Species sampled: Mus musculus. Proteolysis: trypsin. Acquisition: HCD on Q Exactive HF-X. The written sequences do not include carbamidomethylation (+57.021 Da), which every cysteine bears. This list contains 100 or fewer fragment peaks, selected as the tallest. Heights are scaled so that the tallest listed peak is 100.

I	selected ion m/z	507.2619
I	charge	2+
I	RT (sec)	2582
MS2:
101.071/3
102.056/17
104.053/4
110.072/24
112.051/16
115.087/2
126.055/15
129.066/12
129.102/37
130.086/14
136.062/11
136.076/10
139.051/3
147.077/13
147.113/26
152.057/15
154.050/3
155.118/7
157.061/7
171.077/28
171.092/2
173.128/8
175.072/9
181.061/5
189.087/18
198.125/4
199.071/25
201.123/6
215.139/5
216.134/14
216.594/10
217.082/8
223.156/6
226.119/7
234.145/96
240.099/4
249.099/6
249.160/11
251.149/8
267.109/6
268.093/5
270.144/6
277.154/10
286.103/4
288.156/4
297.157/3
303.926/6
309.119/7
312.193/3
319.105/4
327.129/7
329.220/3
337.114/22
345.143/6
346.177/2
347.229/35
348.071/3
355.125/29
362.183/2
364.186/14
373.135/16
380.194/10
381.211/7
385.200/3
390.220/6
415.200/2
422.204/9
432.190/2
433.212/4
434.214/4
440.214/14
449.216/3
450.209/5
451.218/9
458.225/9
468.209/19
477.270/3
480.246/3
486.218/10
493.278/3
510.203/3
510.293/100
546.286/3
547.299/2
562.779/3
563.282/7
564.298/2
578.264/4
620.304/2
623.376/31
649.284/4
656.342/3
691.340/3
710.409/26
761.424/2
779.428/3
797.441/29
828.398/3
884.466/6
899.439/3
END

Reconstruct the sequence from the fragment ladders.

The precursor ion at m/z 507.2619 carries charge 2+, so its neutral mass is 1012.509 Da.

The y series goes from the C-terminus, and its starting value is water plus a proton (19.018):
y1 147.113: +128.095 = K
y2 234.145: +87.032 = S
y3 347.229: +113.084 = L/I
y4 510.293: +163.064 = Y
y5 623.376: +113.083 = L/I
y6 710.409: +87.033 = S
y7 797.441: +87.032 = S
y8 884.466: +87.025 = S
End of the y ladder to MH+: 129.05 = E

ESSSIYISK matches; calculated mass 1012.508 Da. The mass differences alone cannot distinguish L from I.

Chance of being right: 99%
Labelled peaks: 147.113 = y1, 234.145 = y2, 347.229 = y3, 510.293 = y4, 623.376 = y5, 312.193 = y5^2, 710.409 = y6, 797.441 = y7, 884.466 = y8, 217.082 = b2, 129.102 = y1-H2O, 130.086 = y1-NH3, 216.134 = y2-H2O, 329.220 = y3-H2O, 779.428 = y7-H2O, 390.220 = y7-H2O^2, 199.071 = b2-H2O, 286.103 = b3-H2O, 373.135 = b4-H2O, 486.218 = b5-H2O, 649.284 = b6-H2O, 102.056 = a1, 189.087 = a2, 147.077 = int(SS-CO), 157.061 = int(SS-H2O), 173.128 = int(SI-CO), 175.072 = int(SS), 201.123 = int(SI), 249.160 = int(IY-CO), 270.144 = int(SSI-H2O), 277.154 = int(IY), 288.156 = int(SSI), 346.177 = int(SIY-H2O), 364.186 = int(SIY), 451.218 = int(SSIY), 477.270 = int(SIYI), 136.076 = Y immonium
Apparently also in the isolation window: IEHLYKNPQAHIEGNMK, 4+, precursor 506.26. Ions: 380.194 = b3, 449.216 = y4, 493.278 = b4, 578.264 = y5, 656.342 = b5, 691.340 = y6, 828.398 = y7, 899.439 = y8